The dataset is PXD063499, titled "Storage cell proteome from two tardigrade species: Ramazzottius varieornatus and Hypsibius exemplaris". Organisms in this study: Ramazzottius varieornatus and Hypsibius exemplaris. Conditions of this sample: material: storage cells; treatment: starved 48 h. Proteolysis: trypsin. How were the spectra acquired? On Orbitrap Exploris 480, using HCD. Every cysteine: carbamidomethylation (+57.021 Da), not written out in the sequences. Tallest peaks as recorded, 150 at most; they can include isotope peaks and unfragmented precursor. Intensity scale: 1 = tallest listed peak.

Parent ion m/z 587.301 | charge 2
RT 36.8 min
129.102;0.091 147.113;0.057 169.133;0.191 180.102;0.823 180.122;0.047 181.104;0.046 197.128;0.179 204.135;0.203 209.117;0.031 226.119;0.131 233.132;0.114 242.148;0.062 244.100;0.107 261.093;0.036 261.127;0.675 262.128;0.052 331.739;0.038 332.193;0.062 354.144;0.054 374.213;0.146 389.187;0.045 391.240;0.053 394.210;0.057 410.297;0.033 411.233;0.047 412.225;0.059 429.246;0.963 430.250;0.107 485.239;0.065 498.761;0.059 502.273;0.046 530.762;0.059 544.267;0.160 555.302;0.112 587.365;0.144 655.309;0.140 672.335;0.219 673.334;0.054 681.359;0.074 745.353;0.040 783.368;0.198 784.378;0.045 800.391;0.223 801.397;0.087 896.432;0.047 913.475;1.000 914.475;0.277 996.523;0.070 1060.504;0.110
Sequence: IM[Oxidation]LQQDPQGK [secure]
Chemical formula: C49H84N14O17S
Calculated mass: 1172.5860 Da
Source protein: 40S ribosomal protein S3 (BV898_05575, A0A1W0WZ95)
Residues: 190-199
Organism: Hypsibius exemplaris
Matched peaks:
913.475 → y8
429.246 → y4
261.127 → b2
914.475 → y8 isotope
800.391 → y7
672.335 → y6
204.135 → y2
783.368 → y7-NH3
197.128 → b2-CH4SO
544.267 → y5
374.213 → b3
655.309 → y6-NH3
226.119 → internal PQ
233.132 → a2
555.302 → p-CH4SO 2+
1060.504 → y9
430.250 → y4 isotope
129.102 → y1-H2O
801.397 → y7 isotope
681.359 → b6-CH4SO
485.239 → b4-NH3
242.148 → internal LQ
332.193 → y3
412.225 → y4-NH3
530.762 → y9 2+
498.761 → y9-CH4SO 2+
147.113 → y1
673.334 → y6 isotope
262.128 → b2 isotope
411.233 → y4-H2O
502.273 → b4
389.187 → internal M[Oxidation]LQ
784.378 → y7-NH3 isotope
745.353 → b6